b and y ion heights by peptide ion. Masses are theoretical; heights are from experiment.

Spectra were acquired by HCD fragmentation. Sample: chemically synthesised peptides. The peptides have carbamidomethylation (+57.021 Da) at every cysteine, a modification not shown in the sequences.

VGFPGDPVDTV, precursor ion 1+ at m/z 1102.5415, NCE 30
• 304.17 / 60 (b(3))
• 334.16 / 40 (y(3))
• 401.22 / 50 (b(4))
• 530.28 / 899 (y(5))
• 573.27 / 230 (b(6))
• 645.31 / 40 (y(6))
• 670.32 / 50 (b(7))
• 769.39 / 90 (b(8))
• 799.38 / 999 (y(8))
• 884.41 / 50 (b(9))
• 946.45 / 130 (y(9))
• 985.46 / 60 (b(10))

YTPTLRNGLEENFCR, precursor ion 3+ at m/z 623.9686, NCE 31
• 175.12 / 30 (y(1))
• 265.12 / 100 (b(2))
• 335.15 / 20 (y(2))
• 482.22 / 30 (y(3))
• 596.26 / 70 (y(4))
• 647.80 / 20 (y(10)++)
• 704.34 / 80 (y(11)++)
• 725.30 / 60 (y(5))
• 754.87 / 180 (y(12)++)
• 803.39 / 999 (y(13)++)
• 853.92 / 40 (y(14)++)
• 854.35 / 50 (y(6))
• 1138.49 / 10 (y(9))

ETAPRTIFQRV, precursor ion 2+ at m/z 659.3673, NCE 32
• 118.09 / 20 (y(1))
• 231.10 / 130 (b(2))
• 274.19 / 40 (y(2))
• 302.13 / 30 (b(3))
• 385.21 / 60 (b(7)++)
• 402.25 / 40 (y(3))
• 508.80 / 230 (y(8)++)
• 544.32 / 80 (y(9)++)
• 549.31 / 170 (y(4))
• 555.29 / 70 (b(5))
• 594.85 / 999 (y(10)++)
• 600.83 / 839 (b(10)++)
• 656.34 / 50 (b(6))
• 662.40 / 100 (y(5))
• 763.45 / 300 (y(6))
• 769.42 / 120 (b(7))
• 916.49 / 200 (b(8))
• 1044.55 / 220 (b(9))

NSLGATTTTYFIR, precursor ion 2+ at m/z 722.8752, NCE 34
• 175.12 / 240 (y(1))
• 202.08 / 539 (b(2))
• 288.20 / 60 (y(2))
• 315.17 / 330 (b(3))
• 372.19 / 100 (b(4))
• 435.27 / 110 (y(3))
• 443.22 / 30 (b(5))
• 598.33 / 100 (y(4))
• 699.38 / 150 (y(5))
• 800.43 / 230 (y(6))
• 901.48 / 330 (y(7))
• 1002.53 / 500 (y(8))
• 1073.56 / 230 (y(9))
• 1130.58 / 999 (y(10))
• 1243.67 / 160 (y(11))

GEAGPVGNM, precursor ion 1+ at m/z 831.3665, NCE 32
• 150.06 / 50 (y(1))
• 187.07 / 140 (b(2))
• 258.11 / 160 (b(3))
• 264.10 / 110 (y(2))
• 315.13 / 340 (b(4))
• 321.12 / 190 (y(3))
• 412.18 / 90 (b(5))
• 420.19 / 90 (y(4))
• 511.25 / 370 (b(6))
• 517.24 / 999 (y(5))
• 568.27 / 130 (b(7))
• 574.27 / 450 (y(6))
• 645.30 / 130 (y(7))
• 682.32 / 70 (b(8))